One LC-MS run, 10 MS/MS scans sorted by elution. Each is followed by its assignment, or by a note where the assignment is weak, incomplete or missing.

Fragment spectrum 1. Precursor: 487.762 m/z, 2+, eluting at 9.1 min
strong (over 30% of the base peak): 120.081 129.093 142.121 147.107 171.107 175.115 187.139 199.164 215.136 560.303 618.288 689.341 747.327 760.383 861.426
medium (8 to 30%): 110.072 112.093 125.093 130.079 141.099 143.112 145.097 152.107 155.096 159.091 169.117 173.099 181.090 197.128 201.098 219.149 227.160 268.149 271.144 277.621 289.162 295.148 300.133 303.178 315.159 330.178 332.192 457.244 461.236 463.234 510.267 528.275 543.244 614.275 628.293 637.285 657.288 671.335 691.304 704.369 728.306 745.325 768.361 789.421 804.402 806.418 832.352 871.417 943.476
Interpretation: LTAEVENAK
Reliability: 95%
Modified residues: none | Share of listed intensity explained: 26%
Marked peaks: 197.128 (b2-H2O); 215.136 (b2); 332.192 (y3); 461.236 (y4); 560.303 (y5); 671.335 (y6-H2O); 689.341 (y6); 760.383 (y7); 861.426 (y8)

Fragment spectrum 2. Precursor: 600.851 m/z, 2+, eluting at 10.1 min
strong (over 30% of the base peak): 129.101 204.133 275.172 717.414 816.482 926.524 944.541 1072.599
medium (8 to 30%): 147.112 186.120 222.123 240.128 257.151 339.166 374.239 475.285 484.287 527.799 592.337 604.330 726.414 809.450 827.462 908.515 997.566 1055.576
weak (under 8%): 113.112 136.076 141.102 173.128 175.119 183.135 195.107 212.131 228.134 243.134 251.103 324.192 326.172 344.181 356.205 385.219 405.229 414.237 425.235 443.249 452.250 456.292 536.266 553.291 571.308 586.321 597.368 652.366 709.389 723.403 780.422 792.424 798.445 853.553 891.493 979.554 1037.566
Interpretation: KQQVLETVAGK
Reliability: 99%
Modified residues: none | Share of listed intensity explained: 79% | Protein match: Vascular endothelial growth factor receptor 1 (FLT1, P17948)
Marked peaks: 129.101 (y1-H2O); 147.112 (y1); 204.133 (y2); 228.134 (internal QV); 243.134 (internal LE); 275.172 (y3); 326.172 (internal LET-H2O); 344.181 (internal LET); 374.239 (y4); 385.219 (b3); 405.229 (b7-H2O^2); 414.237 (b7^2); 443.249 (internal VLET); 456.292 (a4); 475.285 (y5); 484.287 (b4); 527.799 (b10^2); 586.321 (y6-H2O); 592.337 (parent-NH3^2); 597.368 (b5); 604.330 (y6); 709.389 (b6-NH3); 717.414 (y7); 726.414 (b6); 809.450 (b7-H2O); 816.482 (y8); 827.462 (b7); 908.515 (b8-H2O); 926.524 (b8); 944.541 (y9); 979.554 (b9-H2O); 997.566 (b9); 1037.566 (b10-NH3); 1055.576 (y10-NH3); 1072.599 (y10)

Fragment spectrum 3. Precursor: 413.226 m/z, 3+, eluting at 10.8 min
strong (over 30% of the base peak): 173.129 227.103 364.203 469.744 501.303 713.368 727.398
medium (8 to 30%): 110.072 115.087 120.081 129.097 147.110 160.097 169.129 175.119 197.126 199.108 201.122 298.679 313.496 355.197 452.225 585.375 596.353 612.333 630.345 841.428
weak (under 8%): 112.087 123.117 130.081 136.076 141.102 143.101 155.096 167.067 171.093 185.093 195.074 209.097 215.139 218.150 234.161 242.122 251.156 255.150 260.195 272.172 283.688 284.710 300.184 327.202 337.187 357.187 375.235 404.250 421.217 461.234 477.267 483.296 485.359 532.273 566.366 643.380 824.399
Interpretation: SIVPQGGSHSLR
Reliability: 90%
Modified residues: none | Share of listed intensity explained: 30% | Protein match: Basement membrane-specific heparan sulfate proteoglycan core protein (HSPG2, P98160)
Marked peaks: 110.072 (Imm-H); 112.087 (Imm-R-NH3); 173.129 (a2); 175.119 (y1); 201.122 (b2); 313.496 (y9^3); 357.187 (y7^2); 375.235 (y3); 421.217 (y8^2); 461.234 (y9-NH3^2); 469.744 (y9^2); 713.368 (y7); 824.399 (y8-NH3); 841.428 (y8)

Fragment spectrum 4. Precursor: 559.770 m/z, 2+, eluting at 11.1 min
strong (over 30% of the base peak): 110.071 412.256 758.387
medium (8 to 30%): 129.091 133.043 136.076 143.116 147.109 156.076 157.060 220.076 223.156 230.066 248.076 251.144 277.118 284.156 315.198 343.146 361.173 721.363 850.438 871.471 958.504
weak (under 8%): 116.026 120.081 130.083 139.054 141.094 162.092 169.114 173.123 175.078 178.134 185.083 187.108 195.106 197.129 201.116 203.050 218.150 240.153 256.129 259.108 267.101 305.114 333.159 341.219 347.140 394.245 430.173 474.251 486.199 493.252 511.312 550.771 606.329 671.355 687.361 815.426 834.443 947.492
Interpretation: C(cam)SISC(cam)VPPAK
Reliability: 99%
Modified residues: carbamidomethylation on C1 and carbamidomethylation on C5 | Share of listed intensity explained: 39% | Protein match: Pappalysin-2 (PAPPA2, Q9BXP8)
Marked peaks: 133.043 (a1); 197.129 (internal VP); 218.150 (y2); 220.076 (a2); 333.159 (a3); 343.146 (b3-H2O); 347.140 (internal SC(cam)V); 394.245 (y4-H2O); 412.256 (y4); 430.173 (b4-H2O); 550.771 (parent-H2O^2); 671.355 (y6); 758.387 (y7); 871.471 (y8); 958.504 (y9)

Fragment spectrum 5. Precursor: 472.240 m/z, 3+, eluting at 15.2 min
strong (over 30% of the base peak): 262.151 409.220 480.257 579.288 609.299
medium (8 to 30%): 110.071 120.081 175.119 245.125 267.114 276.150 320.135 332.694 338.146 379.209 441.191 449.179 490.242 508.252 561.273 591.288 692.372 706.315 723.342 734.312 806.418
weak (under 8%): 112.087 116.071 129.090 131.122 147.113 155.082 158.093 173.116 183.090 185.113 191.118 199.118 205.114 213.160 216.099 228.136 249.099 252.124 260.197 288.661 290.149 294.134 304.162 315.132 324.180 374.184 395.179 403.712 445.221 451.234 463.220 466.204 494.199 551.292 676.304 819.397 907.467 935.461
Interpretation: LQHEALNEAFSR
Reliability: 99%
Modified residues: none | Share of listed intensity explained: 78% | Protein match: Pappalysin-2 (PAPPA2, Q9BXP8)
Marked peaks: 110.071 (Imm-H); 112.087 (Imm-R-NH3); 120.081 (Imm-F); 158.093 (y1-NH3); 175.119 (y1); 205.114 (y3^2); 228.136 (internal LN); 245.125 (y2-NH3); 262.151 (y2); 290.149 (b5^2); 315.132 (internal NEA); 320.135 (internal HEA-H2O); 338.146 (internal HEA); 379.209 (b3); 403.712 (b7^2); 409.220 (y3); 466.204 (internal QHEA); 480.257 (y4); 490.242 (b4-H2O); 508.252 (b4); 551.292 (a5); 561.273 (b5-H2O); 579.288 (b5); 591.288 (y5-H2O); 609.299 (y5); 692.372 (b6); 706.315 (y6-NH3); 723.342 (y6); 806.418 (b7); 819.397 (y7-NH3); 907.467 (y8); 935.461 (b8)

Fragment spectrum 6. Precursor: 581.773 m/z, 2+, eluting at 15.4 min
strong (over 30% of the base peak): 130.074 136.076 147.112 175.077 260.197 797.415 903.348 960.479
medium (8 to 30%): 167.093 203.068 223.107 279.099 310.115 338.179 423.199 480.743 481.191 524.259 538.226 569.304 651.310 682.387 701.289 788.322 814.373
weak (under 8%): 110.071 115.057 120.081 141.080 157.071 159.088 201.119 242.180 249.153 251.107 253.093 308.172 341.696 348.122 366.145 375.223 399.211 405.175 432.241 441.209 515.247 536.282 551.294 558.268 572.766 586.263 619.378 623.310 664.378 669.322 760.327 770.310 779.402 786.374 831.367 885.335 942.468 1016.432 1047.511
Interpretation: DSNKDGNGDLK
Reliability: 50%
Marked peaks: 147.112 (y1); 203.068 (b2); 260.197 (y2); 375.223 (y3); 432.241 (y4); 480.743 (y9^2); 515.247 (y10-H2O^2); 524.259 (y10^2); 572.766 (parent-H2O^2); 760.327 (a8); 770.310 (b8-H2O); 788.322 (b8); 885.335 (b9-H2O); 903.348 (b9); 942.468 (y9-H2O); 960.479 (y9); 1016.432 (b10); 1047.511 (y10)

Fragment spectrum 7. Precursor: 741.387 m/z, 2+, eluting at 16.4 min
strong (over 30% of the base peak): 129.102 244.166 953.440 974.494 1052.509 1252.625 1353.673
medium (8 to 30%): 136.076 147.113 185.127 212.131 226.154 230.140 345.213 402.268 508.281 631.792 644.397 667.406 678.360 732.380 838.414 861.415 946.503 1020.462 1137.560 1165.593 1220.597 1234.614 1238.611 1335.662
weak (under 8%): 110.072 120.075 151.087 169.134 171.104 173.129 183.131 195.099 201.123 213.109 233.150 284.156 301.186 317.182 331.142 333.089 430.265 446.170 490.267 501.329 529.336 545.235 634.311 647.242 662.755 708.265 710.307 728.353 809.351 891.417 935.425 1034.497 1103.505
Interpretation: KTSIVDC(cam)GIYTPK
Reliability: 99%
Modified residues: carbamidomethylation on C7 | Share of listed intensity explained: 77% | Protein match: Pappalysin-2 (PAPPA2, Q9BXP8)
Marked peaks: 129.102 (y1-H2O); 136.076 (Imm-Y); 147.113 (y1); 173.129 (internal SI-CO); 201.123 (internal SI); 226.154 (y2-H2O); 244.166 (y2); 317.182 (b3); 331.142 (internal C(cam)GI); 333.089 (internal DC(cam)G); 345.213 (y3); 430.265 (b4); 446.170 (internal DC(cam)GI); 490.267 (y4-H2O); 508.281 (y4); 529.336 (b5); 732.380 (parent-H2O^2); 838.414 (y7); 861.415 (b8); 935.425 (y8-H2O); 946.503 (a9); 953.440 (y8); 974.494 (b9); 1034.497 (y9-H2O); 1052.509 (y9); 1137.560 (b10); 1165.593 (y10); 1220.597 (b11-H2O); 1234.614 (y11-H2O); 1238.611 (b11); 1252.625 (y11); 1335.662 (b12); 1353.673 (y12)

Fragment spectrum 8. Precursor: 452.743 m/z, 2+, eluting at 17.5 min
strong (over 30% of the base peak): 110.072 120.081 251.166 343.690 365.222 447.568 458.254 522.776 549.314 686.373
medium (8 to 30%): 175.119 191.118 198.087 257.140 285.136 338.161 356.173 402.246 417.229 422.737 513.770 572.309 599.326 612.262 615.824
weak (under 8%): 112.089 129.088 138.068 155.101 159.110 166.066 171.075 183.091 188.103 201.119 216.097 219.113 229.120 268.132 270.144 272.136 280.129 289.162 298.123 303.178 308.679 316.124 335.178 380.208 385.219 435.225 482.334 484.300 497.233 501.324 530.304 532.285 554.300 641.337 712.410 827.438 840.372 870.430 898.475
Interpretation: AFHFLNR
Reliability: 99%
Modified residues: none | Share of listed intensity explained: 56% | Protein match: Scavenger receptor cysteine-rich domain-containing protein DMBT1 (DMBT1, Q9UGM3)
Marked peaks: 110.072 (Imm-H); 120.081 (Imm-F); 175.119 (y1); 191.118 (a2); 219.113 (b2); 257.140 (internal FH-CO); 272.136 (y2-NH3); 285.136 (internal FH); 289.162 (y2); 335.178 (y5-NH3^2); 338.161 (b3-H2O); 343.690 (y5^2); 356.173 (b3); 385.219 (y3-NH3); 402.246 (y3); 417.229 (y6^2); 532.285 (y4-NH3); 549.314 (y4); 686.373 (y5)

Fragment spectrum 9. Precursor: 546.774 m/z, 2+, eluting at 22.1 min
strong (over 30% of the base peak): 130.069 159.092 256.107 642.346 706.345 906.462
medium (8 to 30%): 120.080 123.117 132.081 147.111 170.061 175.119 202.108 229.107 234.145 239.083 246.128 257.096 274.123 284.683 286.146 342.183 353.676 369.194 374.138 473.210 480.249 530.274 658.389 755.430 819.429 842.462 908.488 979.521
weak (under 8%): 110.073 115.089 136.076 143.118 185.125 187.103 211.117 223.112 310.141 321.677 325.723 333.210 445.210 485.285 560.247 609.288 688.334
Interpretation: WSLPEM(ox)VSK
Reliability: 99%
Modified residues: oxidation on M6 | Share of listed intensity explained: 60% | Protein match: Vascular endothelial growth factor receptor 1 (FLT1, P17948)
Marked peaks: 147.111 (y1); 159.092 (Imm-W); 234.145 (y2); 256.107 (b2-H2O); 274.123 (b2); 321.677 (y6-CH4SO^2); 333.210 (y3); 353.676 (y6^2); 369.194 (b3-H2O); 374.138 (internal PEM(ox)); 473.210 (internal PEM(ox)V); 480.249 (y4); 609.288 (y5); 642.346 (y6-CH4SO); 688.334 (y6-H2O); 706.345 (y6); 755.430 (y7-CH4SO); 819.429 (y7); 842.462 (y8-CH4SO); 906.462 (y8)

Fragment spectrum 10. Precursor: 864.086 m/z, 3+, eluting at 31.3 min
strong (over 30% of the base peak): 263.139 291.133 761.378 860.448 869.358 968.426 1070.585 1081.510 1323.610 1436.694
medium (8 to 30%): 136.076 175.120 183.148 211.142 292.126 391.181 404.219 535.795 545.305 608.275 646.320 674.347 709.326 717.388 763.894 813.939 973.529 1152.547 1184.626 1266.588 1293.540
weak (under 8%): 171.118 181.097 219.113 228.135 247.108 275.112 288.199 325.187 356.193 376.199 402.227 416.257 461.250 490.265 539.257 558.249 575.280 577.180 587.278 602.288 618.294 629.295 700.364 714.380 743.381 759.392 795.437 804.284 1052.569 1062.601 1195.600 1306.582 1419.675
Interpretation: YQVVNIC(cam)DDEGLNPIVSEEQIR
Reliability: 99%
Modified residues: carbamidomethylation on C7 | Share of listed intensity explained: 45% | Protein match: Pappalysin-2 (PAPPA2, Q9BXP8)
Marked peaks: 136.076 (Imm-Y); 175.120 (y1); 183.148 (internal PI-CO); 211.142 (internal PI); 228.135 (internal QV); 288.199 (y2); 292.126 (b2); 325.187 (internal LNP); 416.257 (y3); 490.265 (b4); 535.795 (y9^2); 545.305 (y4); 587.278 (b5-NH3); 674.347 (y5); 700.364 (b6-NH3); 717.388 (b6); 761.378 (y6); 860.448 (y7); 973.529 (y8); 1052.569 (y9-H2O); 1070.585 (y9); 1184.626 (y10); 1293.540 (b11)

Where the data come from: Material from Homo sapiens was analysed. Conditions of this sample: material: amniotic fluid. The digest was prepared with trypsin. These spectra were measured on Orbitrap Exploris 480.